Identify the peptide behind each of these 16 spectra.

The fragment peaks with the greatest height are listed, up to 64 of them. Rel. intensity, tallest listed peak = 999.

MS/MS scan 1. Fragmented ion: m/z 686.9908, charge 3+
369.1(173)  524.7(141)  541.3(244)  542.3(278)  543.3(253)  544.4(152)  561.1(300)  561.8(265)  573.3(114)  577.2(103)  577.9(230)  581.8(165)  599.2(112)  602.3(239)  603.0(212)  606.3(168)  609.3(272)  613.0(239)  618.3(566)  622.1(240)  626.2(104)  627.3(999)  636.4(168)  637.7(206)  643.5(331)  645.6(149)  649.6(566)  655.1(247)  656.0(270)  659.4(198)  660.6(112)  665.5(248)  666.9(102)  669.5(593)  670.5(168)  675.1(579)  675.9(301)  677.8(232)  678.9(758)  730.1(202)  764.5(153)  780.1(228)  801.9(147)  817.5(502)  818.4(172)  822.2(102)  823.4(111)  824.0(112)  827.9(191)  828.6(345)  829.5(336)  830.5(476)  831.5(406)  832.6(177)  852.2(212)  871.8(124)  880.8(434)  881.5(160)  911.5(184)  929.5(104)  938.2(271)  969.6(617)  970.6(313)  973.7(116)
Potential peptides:
* [+42.0106]-AADGGSTSTTHTLSANQELR	confident
Protein's organism: Chlamydomonas reinhardtii; Neutral mass: 2057.951 Da
Peak identities: 602.3 is b7 | 622.1 is b13^2 | 649.6 is y19^3 | 659.4 is y5 | 665.5 is b14^2 | 780.1 is y14^2 | 817.5 is y7 | 818.4 is y7 M+1 | 823.4 is y15^2 | 852.2 is y16^2 | 880.8 is y17^2 | 938.2 is y18^2 | 973.7 is y19^2

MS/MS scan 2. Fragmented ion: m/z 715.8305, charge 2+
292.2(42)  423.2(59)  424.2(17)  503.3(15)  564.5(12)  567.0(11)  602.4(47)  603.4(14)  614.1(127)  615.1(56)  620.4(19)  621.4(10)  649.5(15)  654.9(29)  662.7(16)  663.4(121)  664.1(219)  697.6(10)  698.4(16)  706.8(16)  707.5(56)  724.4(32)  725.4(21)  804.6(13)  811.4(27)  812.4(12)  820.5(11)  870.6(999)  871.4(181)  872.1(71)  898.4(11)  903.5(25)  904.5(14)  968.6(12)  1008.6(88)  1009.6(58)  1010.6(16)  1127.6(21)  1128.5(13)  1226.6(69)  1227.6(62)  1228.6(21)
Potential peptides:
* YQMPGFSSGTAVVS	fairly confident
Protein's organism: Chlamydomonas reinhardtii; Neutral mass: 1429.646 Da
Peak identities: 292.2 is b2 | 423.2 is b3 | 424.2 is b3 M+1 | 503.3 is b4-NH3 | 602.4 is y7-H2O | 603.4 is y7-H2O M+1 | 724.4 is b6 | 811.4 is b7 | 812.4 is b7 M+1 | 898.4 is b8 | 1008.6 is y11 | 1009.6 is y11 M+1 | 1127.6 is b11 | 1128.5 is b11 M+1 | 1226.6 is b12 | 1227.6 is b12 M+1

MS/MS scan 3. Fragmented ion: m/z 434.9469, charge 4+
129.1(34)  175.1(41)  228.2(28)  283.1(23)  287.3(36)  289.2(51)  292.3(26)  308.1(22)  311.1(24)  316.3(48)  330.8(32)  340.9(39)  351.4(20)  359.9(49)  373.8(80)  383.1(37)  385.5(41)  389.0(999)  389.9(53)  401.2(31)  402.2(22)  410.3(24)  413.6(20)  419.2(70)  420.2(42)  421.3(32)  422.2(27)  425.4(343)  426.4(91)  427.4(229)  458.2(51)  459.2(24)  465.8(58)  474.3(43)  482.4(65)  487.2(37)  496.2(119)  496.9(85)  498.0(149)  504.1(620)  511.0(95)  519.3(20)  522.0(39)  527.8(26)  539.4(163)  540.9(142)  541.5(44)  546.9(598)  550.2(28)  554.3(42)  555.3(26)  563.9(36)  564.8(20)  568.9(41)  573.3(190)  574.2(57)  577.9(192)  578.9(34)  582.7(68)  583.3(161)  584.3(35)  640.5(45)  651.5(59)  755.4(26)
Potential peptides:
* VKDDDSGHHYFFNR	confident
Protein's organism: Chlamydomonas reinhardtii; Neutral mass: 1735.758 Da
Peak identities: 175.1 is y1 | 228.2 is b2 | 289.2 is y2 | 389.0 is y9^3 | 458.2 is b4 | 496.2 is b9^2 | 498.0 is y12-H2O^3 | 504.1 is y12^3 | 511.0 is y7^2 | 539.4 is y8^2 | 546.9 is y13^3 | 573.3 is b5 | 574.2 is b5 M+1 | 577.9 is b10^2 | 583.3 is y4 | 584.3 is y4 M+1

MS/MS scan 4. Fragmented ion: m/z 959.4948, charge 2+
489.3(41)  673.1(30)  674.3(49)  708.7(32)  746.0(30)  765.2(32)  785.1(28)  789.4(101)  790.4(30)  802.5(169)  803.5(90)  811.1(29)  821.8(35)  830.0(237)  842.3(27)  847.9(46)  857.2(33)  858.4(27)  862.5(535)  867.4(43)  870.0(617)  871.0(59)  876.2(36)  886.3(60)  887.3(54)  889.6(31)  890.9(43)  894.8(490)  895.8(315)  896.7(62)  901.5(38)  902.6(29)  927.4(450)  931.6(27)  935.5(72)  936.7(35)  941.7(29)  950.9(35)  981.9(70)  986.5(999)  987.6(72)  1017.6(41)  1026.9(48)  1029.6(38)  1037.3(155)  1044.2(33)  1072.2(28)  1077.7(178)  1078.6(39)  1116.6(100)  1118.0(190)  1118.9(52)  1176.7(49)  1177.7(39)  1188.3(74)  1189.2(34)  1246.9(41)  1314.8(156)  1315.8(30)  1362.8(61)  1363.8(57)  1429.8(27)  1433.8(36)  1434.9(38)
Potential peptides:
* KGIWAGEFQVPSEWRK	fairly confident
Protein's organism: Chlamydomonas reinhardtii; Neutral mass: 1916.975 Da
Peak identities: 489.3 is y3 | 802.5 is y6 | 803.5 is y6 M+1 | 889.6 is b8 | 901.5 is y7 | 1017.6 is b9 | 1029.6 is y8 | 1116.6 is b10 | 1176.7 is y9 | 1177.7 is y9 M+1 | 1362.8 is y11 | 1363.8 is y11 M+1 | 1429.8 is b13 | 1433.8 is y12 | 1434.9 is y12 M+1

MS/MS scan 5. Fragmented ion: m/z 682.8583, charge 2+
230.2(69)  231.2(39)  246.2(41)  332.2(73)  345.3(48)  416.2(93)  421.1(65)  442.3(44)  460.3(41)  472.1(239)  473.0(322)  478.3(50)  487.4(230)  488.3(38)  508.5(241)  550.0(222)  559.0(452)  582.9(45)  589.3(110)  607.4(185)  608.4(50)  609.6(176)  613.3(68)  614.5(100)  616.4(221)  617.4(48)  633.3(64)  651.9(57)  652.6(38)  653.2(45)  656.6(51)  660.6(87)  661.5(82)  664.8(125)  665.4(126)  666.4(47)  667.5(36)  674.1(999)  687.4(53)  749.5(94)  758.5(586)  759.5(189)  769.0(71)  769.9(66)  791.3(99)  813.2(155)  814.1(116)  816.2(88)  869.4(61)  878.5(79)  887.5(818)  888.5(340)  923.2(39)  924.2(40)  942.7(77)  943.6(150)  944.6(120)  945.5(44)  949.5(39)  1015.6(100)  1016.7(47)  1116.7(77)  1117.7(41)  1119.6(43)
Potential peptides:
* FTTKEAAEAAVAR	confident
Protein's organism: Chlamydomonas reinhardtii; Neutral mass: 1363.702 Da
Peak identities: 246.2 is y2 | 332.2 is b3-H2O | 345.3 is y3 | 416.2 is y4 | 460.3 is b4-H2O | 478.3 is b4 | 487.4 is y5 | 488.3 is y5 M+1 | 508.5 is y10^2 | 550.0 is y11-H2O^2 | 559.0 is y11^2 | 589.3 is b5-H2O | 607.4 is b5 | 608.4 is b5 M+1 | 609.6 is y12^2 | 616.4 is y6 | 617.4 is y6 M+1 | 674.1 is parent-H2O^2 | 687.4 is y7 | 749.5 is b7 | 758.5 is y8 | 759.5 is y8 M+1 | 878.5 is b8 | 887.5 is y9 | 888.5 is y9 M+1 | 949.5 is b9 | 1015.6 is y10 | 1016.7 is y10 M+1 | 1116.7 is y11 | 1117.7 is y11 M+1 | 1119.6 is b11

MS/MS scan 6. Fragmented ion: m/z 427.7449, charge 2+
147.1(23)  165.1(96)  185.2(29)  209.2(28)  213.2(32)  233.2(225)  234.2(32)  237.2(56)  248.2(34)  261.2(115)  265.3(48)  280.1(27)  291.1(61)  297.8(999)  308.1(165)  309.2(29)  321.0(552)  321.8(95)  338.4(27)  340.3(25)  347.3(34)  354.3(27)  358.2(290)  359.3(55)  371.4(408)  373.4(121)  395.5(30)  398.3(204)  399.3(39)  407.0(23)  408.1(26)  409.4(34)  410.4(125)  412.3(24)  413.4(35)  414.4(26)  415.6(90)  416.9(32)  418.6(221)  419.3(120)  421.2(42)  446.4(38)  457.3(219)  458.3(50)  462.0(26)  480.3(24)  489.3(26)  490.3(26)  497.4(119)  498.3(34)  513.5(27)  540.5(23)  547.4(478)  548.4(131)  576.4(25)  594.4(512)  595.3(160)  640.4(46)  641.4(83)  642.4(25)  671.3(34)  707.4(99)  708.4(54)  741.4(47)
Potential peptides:
* IFHVPGGK	confident
Protein's organism: Chlamydomonas reinhardtii; Neutral mass: 853.475 Da
Peak identities: 147.1 is y1 | 233.2 is a2 | 261.2 is y3 or b2 | 297.8 is y6^2 or b5^2 | 340.3 is y4-H2O | 358.2 is y4 | 359.3 is y4 M+1 | 371.4 is y7^2 | 398.3 is b3 | 399.3 is b3 M+1 | 418.6 is parent-H2O^2 | 457.3 is y5 | 458.3 is y5 M+1 | 497.4 is b4 | 498.3 is b4 M+1 | 594.4 is y6 | 595.3 is y6 M+1 | 741.4 is y7

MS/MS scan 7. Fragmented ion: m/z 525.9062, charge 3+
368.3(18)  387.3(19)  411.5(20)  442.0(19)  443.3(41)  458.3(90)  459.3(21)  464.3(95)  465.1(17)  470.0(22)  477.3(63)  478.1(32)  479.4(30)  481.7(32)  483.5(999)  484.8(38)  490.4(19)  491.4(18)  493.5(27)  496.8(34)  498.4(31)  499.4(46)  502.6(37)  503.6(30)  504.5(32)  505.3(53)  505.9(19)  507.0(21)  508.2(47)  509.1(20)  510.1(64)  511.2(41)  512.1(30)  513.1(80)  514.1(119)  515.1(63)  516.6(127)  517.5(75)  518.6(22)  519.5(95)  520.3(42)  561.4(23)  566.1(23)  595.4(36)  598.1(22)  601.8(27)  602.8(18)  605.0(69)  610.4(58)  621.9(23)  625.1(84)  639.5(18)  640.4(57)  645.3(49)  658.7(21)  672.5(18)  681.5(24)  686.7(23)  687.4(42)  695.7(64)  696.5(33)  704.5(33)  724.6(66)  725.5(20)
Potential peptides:
* GAPAASDRYDGGAPDR	fairly confident
Protein's organism: Chlamydomonas reinhardtii; Neutral mass: 1574.697 Da
Peak identities: 458.3 is y4 | 459.3 is y4 M+1 | 483.5 is y14^3 | 687.4 is y7

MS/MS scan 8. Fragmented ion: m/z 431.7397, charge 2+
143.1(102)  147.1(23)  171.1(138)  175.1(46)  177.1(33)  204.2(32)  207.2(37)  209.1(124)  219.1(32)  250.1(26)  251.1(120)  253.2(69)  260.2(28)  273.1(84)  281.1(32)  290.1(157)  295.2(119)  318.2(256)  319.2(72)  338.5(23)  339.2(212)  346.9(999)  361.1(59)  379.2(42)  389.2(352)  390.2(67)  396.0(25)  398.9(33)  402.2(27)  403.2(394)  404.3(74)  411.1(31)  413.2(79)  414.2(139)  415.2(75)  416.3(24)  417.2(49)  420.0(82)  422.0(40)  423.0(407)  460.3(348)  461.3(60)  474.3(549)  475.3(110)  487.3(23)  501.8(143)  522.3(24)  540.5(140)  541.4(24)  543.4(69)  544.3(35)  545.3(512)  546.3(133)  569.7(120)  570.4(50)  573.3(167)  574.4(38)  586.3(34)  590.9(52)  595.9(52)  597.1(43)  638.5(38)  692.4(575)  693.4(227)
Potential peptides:
* GLFAALDR	confident
Protein's organism: Chlamydomonas reinhardtii; Neutral mass: 861.465 Da
Peak identities: 143.1 is a2 | 171.1 is b2 | 175.1 is y1 | 273.1 is y2-NH3 or y5^2 | 290.1 is y2 | 318.2 is b3 | 346.9 is y6^2 | 389.2 is b4 | 390.2 is b4 M+1 | 403.2 is y3 | 404.3 is y3 M+1 | 423.0 is parent-H2O^2 | 460.3 is b5 | 461.3 is b5 M+1 | 474.3 is y4 | 475.3 is y4 M+1 | 545.3 is y5 | 546.3 is y5 M+1 | 573.3 is b6 | 574.4 is b6 M+1 | 692.4 is y6 | 693.4 is y6 M+1

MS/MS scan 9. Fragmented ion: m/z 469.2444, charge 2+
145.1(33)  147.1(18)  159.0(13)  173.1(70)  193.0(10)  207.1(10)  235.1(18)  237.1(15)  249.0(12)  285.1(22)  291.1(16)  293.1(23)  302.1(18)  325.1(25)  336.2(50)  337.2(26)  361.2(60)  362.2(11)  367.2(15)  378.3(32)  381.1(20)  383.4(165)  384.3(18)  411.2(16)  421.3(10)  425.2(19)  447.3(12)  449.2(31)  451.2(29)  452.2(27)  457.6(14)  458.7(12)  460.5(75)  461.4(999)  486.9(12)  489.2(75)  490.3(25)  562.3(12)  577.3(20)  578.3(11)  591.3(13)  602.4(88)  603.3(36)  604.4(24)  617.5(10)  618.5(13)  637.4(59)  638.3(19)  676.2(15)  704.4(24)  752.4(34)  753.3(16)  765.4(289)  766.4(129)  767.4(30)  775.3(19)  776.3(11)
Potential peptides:
* TAYLQWR	fairly confident
Protein's organism: Chlamydomonas reinhardtii; Neutral mass: 936.474 Da
Peak identities: 145.1 is a2 | 173.1 is b2 | 336.2 is b3 | 361.2 is y2 | 362.2 is y2 M+1 | 383.4 is y5^2 | 449.2 is b4 | 489.2 is y3 | 490.3 is y3 M+1 | 602.4 is y4 | 603.3 is y4 M+1 | 765.4 is y5 | 766.4 is y5 M+1

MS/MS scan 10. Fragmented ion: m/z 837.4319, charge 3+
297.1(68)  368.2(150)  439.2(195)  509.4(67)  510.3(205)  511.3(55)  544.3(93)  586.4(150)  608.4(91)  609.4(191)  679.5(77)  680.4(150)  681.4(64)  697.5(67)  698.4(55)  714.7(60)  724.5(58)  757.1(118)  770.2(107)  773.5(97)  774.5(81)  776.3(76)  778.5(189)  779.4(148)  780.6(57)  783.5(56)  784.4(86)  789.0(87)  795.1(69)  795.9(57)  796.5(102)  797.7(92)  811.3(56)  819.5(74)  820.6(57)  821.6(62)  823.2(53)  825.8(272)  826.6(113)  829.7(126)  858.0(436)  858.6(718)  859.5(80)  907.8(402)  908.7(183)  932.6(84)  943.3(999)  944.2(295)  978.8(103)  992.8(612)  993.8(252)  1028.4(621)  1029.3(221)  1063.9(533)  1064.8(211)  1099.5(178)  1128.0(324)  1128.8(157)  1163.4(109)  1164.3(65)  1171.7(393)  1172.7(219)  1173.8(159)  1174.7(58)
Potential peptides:
* QGAGAAAVAVGPSSSKPAAGGQTEAGGKK	fairly confident
Protein's organism: Chlamydomonas reinhardtii; Neutral mass: 2509.274 Da
Peak identities: 297.1 is b4-NH3 | 368.2 is b5-NH3 | 439.2 is b6-NH3 | 509.4 is b7-H2O | 586.4 is y13^2 | 608.4 is b8-H2O | 609.4 is b8-NH3 | 679.5 is b9-H2O | 697.5 is b9 | 778.5 is b10-H2O | 789.0 is b28^3 or y28-H2O^3 | 795.1 is y28^3 | 796.5 is b10 | 829.7 is y18^2 | 858.0 is y19^2 | 907.8 is y20^2 | 932.6 is y10 or b12-H2O | 943.3 is y21^2 | 992.8 is y22^2 | 1028.4 is y23^2 | 1063.9 is y24^2 | 1099.5 is y25^2 | 1128.0 is y26^2 | 1163.4 is y27^2 | 1171.7 is y13 | 1172.7 is y13 M+1

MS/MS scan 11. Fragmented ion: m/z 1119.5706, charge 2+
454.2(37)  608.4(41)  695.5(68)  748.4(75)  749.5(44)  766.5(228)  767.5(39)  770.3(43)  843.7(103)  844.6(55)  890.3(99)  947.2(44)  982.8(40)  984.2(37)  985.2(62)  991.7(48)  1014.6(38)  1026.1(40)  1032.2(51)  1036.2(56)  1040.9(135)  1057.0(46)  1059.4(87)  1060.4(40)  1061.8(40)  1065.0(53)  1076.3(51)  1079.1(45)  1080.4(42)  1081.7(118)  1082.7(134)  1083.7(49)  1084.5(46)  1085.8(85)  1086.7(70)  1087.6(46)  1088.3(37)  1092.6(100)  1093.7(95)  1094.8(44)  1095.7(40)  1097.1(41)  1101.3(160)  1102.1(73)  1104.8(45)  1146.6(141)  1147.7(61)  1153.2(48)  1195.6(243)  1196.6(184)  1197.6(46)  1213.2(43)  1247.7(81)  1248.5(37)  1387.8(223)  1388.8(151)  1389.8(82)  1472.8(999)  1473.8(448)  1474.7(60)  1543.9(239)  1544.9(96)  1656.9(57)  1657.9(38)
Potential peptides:
* ASPVVQLAPQTPEQQAAFAER	fairly confident
Protein's organism: Chlamydomonas reinhardtii; Neutral mass: 2237.127 Da
Peak identities: 695.5 is b7 | 748.4 is b8-H2O | 766.5 is b8 | 767.5 is b8 M+1 | 991.7 is b10 | 1040.9 is y19^2 | 1092.6 is b11 | 1146.6 is y10 | 1147.7 is y10 M+1 | 1247.7 is y11 | 1472.8 is y13 | 1473.8 is y13 M+1 | 1543.9 is y14 | 1544.9 is y14 M+1 | 1656.9 is y15 | 1657.9 is y15 M+1

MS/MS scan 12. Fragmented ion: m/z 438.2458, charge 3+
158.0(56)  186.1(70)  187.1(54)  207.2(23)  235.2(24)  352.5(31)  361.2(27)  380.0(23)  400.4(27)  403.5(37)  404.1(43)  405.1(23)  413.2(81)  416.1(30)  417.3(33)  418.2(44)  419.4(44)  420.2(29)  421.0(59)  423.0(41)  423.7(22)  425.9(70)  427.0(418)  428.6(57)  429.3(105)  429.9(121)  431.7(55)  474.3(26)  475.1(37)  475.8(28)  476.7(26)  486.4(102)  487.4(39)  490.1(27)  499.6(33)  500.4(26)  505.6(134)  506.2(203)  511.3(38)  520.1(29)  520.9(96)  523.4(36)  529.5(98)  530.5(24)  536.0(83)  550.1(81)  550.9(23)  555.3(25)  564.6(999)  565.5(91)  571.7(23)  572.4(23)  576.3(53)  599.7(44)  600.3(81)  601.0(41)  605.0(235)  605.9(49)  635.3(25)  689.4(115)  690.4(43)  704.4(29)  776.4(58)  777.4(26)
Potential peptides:
* NAGVNVLGTPSRK	confident
Protein's organism: Chlamydomonas reinhardtii; Neutral mass: 1311.716 Da
Peak identities: 186.1 is b2 | 429.3 is y8^2 | 486.4 is y9^2 | 506.2 is b11^2 | 536.0 is y10^2 | 555.3 is b6 | 564.6 is y11^2 | 600.3 is y12^2

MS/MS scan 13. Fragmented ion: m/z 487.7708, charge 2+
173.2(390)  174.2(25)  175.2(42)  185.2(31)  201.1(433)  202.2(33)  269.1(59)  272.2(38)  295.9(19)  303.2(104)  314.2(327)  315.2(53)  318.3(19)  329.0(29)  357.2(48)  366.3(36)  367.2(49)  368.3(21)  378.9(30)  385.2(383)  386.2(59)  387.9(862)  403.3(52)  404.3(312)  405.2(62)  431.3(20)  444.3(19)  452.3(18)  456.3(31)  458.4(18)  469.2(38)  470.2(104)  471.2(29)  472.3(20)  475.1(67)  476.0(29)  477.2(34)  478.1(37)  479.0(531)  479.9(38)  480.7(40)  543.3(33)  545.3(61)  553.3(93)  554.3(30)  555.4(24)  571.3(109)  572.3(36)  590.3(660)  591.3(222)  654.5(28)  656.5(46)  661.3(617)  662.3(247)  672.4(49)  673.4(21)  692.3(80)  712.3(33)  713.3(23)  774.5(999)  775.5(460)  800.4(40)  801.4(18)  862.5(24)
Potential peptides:
* SILAWTQR	confident
Protein's organism: Chlamydomonas reinhardtii; Neutral mass: 973.527 Da
Peak identities: 173.2 is a2 | 175.2 is y1 | 201.1 is b2 | 303.2 is y2 | 314.2 is b3 | 357.2 is a4 | 367.2 is b4-H2O | 385.2 is b4 | 387.9 is y6^2 | 404.3 is y3 | 405.2 is y3 M+1 | 479.0 is parent-H2O^2 | 543.3 is a5 | 553.3 is b5-H2O | 554.3 is b5-H2O M+1 | 571.3 is b5 | 590.3 is y4 | 591.3 is y4 M+1 | 661.3 is y5 | 662.3 is y5 M+1 | 672.4 is b6 | 673.4 is b6 M+1 | 774.5 is y6 | 775.5 is y6 M+1 | 800.4 is b7 | 801.4 is b7 M+1

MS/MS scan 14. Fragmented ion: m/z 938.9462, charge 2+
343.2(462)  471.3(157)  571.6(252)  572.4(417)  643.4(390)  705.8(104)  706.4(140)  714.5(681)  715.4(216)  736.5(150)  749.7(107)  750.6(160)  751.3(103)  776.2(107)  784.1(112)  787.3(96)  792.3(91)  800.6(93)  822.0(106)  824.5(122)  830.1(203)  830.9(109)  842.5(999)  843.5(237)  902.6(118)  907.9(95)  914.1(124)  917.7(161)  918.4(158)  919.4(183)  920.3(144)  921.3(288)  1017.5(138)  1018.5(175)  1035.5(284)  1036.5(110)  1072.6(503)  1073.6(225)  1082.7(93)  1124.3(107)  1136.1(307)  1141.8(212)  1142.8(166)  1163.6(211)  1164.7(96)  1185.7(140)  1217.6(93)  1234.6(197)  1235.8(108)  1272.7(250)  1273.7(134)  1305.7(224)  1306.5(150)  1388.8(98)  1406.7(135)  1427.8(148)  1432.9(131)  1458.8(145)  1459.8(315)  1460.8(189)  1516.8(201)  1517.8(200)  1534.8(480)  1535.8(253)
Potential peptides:
* SGVNSC[+57.0215]SLMVQAATQPAR	confident
Protein's organism: Chlamydomonas reinhardtii; Neutral mass: 1875.878 Da
Peak identities: 343.2 is y3 | 471.3 is y4 | 572.4 is y5 | 643.4 is y6 | 714.5 is y7 | 715.4 is y7 M+1 | 824.5 is y8-H2O | 842.5 is y8 | 843.5 is y8 M+1 | 918.4 is b9-H2O | 919.4 is b9-NH3 | 1017.5 is b10-H2O | 1018.5 is b10-NH3 | 1035.5 is b10 | 1036.5 is b10 M+1 | 1072.6 is y10 | 1073.6 is y10 M+1 | 1163.6 is b11 | 1164.7 is b11 M+1 | 1185.7 is y11 | 1217.6 is b12-NH3 | 1234.6 is b12 | 1235.8 is b12 M+1 | 1272.7 is y12 | 1273.7 is y12 M+1 | 1305.7 is b13 | 1306.5 is b13 M+1 | 1388.8 is b14-H2O | 1406.7 is b14 | 1432.9 is y13 | 1516.8 is b15-H2O | 1517.8 is b15-H2O M+1 | 1534.8 is b15 | 1535.8 is b15 M+1

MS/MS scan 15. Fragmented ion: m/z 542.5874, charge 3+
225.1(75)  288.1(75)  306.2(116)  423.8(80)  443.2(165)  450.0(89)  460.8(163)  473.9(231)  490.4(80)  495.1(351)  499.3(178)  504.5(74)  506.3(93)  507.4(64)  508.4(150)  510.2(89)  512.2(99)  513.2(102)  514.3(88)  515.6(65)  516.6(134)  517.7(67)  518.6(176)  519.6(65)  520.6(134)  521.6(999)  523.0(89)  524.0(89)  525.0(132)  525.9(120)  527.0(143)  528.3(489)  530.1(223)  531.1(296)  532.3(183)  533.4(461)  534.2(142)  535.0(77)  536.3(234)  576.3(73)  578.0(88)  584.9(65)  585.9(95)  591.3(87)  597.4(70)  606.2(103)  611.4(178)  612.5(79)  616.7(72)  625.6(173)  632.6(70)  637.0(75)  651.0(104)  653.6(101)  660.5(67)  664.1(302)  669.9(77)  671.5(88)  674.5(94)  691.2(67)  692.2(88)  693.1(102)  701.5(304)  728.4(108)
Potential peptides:
* SHTMEGKDEPPELR	confident
Protein's organism: Chlamydomonas reinhardtii; Neutral mass: 1624.740 Da
Peak identities: 225.1 is b2 | 288.1 is y2 | 508.4 is b9^2 | 611.4 is y5 | 612.5 is y5 M+1 | 651.0 is y11^2 | 669.9 is b12^2 | 701.5 is y12^2

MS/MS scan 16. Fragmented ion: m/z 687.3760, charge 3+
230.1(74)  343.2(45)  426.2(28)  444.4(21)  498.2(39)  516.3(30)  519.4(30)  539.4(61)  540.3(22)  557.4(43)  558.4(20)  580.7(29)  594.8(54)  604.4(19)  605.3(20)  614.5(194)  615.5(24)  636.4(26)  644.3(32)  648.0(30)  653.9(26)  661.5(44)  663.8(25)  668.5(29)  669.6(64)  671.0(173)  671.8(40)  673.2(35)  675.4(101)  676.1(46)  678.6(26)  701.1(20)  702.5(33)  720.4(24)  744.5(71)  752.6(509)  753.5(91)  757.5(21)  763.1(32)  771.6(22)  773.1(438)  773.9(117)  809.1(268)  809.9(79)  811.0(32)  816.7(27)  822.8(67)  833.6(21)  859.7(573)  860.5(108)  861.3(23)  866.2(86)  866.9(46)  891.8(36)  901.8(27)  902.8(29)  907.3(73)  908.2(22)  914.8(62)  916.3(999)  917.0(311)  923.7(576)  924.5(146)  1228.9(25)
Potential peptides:
* TQLTLYLPDDDVGAILGKK	fairly confident
Protein's organism: Chlamydomonas reinhardtii; Neutral mass: 2059.106 Da
Peak identities: 230.1 is b2 | 343.2 is b3 | 426.2 is b4-H2O | 444.4 is b4 | 539.4 is b5-H2O | 557.4 is b5 | 614.5 is y12^2 | 668.5 is y7-H2O | 671.0 is y13^2 | 702.5 is b6-H2O | 720.4 is b6 | 752.6 is y14^2 | 809.1 is y15^2 | 833.6 is b7 | 859.7 is y16^2 | 916.3 is y17^2

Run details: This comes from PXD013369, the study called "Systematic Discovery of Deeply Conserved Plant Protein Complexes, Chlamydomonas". Sample organism: Chlamydomonas reinhardtii. Conditions of this sample: run type: fraction series; strain: UTEX 2337 (cell wall-less); material: whole cells; extract: nuclear extract (CelLytic PN kit); method: size exclusion fractionation (BioSep-SEC-s4000), Orbitrap Fusion; fraction: 34. Enzymatic digestion was performed using trypsin. The fragment scans are low resolution (about ±0.5 m/z).